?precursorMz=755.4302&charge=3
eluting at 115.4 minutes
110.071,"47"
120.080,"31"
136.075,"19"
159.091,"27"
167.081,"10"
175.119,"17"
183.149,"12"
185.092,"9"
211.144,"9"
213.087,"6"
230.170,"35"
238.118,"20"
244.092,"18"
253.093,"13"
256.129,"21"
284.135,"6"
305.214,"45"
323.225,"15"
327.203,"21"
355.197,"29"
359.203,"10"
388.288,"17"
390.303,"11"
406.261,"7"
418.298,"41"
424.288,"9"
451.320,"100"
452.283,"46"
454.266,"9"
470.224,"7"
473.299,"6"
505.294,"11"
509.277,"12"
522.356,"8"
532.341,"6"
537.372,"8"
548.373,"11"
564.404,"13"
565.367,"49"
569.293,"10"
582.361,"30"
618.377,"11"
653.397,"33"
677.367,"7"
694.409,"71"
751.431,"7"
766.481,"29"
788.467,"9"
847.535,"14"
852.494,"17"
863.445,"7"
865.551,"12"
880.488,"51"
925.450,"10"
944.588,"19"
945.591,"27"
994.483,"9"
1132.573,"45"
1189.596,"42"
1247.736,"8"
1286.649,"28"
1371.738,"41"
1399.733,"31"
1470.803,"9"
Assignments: 110.071 imm H, 120.080 imm F, 159.091 imm W, 183.149 int PL-CO, 211.144 int PL, 253.093 int HD, 305.214 intact tag, 327.203 y3++, 390.303 a1, 418.298 b1, 451.320 y1, 509.277 b5++, 537.372 a2, 565.367 b2, 582.361 y2, 653.397 y3, 694.409 b3, 766.481 y4, 852.494 a4, 865.551 y5, 880.488 b4, 1132.573 b6, 1189.596 b7, 1247.736 y9, 1286.649 b8, 1371.738 a9, 1399.733 b9
Top candidate: [TMTpro]-LFEWHDGPLVLAMK[TMTpro] [99%]
Formula: C95[13C]14H168N20[15N]4O25S; Explained intensity: 63%; Backbone bonds with an ion: 13 of 13; Species: Mus musculus; Order not fixed by the main ion series: none

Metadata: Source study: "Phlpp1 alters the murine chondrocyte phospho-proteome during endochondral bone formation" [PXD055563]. Sample origin: Mus musculus. Experimental condition: material: chondrocytes; extract: total protein (unenriched); fraction: 08. Proteolysis was carried out with trypsin. Measured on Orbitrap Fusion Lumos.